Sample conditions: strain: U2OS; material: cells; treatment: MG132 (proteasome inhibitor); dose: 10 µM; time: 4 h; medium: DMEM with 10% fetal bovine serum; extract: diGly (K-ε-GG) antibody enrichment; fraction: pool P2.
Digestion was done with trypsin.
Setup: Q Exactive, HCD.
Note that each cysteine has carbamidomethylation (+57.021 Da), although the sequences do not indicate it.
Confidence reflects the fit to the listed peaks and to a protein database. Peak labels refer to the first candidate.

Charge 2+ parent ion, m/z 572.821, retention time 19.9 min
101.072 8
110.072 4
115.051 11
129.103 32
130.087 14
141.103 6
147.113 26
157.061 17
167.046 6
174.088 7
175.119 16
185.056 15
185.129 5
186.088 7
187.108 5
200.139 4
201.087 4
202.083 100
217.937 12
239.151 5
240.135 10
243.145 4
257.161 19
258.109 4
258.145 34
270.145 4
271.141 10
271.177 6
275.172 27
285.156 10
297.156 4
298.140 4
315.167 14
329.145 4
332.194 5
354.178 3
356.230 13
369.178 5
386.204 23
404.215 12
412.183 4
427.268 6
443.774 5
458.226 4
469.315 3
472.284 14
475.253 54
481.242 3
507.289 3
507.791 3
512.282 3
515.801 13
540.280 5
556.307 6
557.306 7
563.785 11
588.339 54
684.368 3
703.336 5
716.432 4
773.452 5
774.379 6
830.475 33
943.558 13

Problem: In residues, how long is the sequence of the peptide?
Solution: It contains 9 residues.

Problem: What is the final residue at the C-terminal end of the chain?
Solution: The residue is lysine (K).

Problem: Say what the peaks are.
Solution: 147.113 (y1 +K); 275.172 (y2 +Q); 404.215 (y3 +E); 475.253 (y4 +A); 588.339 (y5 +I); 830.475 (y6 +K(gg)); 943.558 (y7 +L); 472.284 (y7++); 202.083 (b2 +SN); 315.167 (b3 +L); 557.306 (b4 +K(gg)); 129.103 (y1-H2O); 130.087 (y1-NH3); 257.161 (y2-H2O); 258.145 (y2-NH3); 386.204 (y3-H2O); 458.226 (y4-NH3); 185.056 (b2-NH3); 297.156 (b3-H2O); 298.140 (b3-NH3); 540.280 (b4-NH3); 174.088 (a2); 185.129 (internal IA); 201.087 (internal AE); 258.109 (internal EQ); 329.145 (internal AEQ); 356.230 (internal LK(gg)); 427.268 (internal K(gg)IA); 469.315 (internal LK(gg)I); 556.307 (internal K(gg)IAE); 101.072 (Imm-Q)

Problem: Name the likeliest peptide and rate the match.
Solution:
1. SNLK(gg)IAEQK [0.99]

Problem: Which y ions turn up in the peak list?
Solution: y1, y2, y3, y4, y5, y6 and y7.

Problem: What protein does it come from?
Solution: Small glutamine-rich tetratricopeptide repeat-containing protein beta (SGTB, Q96EQ0), residues 191 to 199.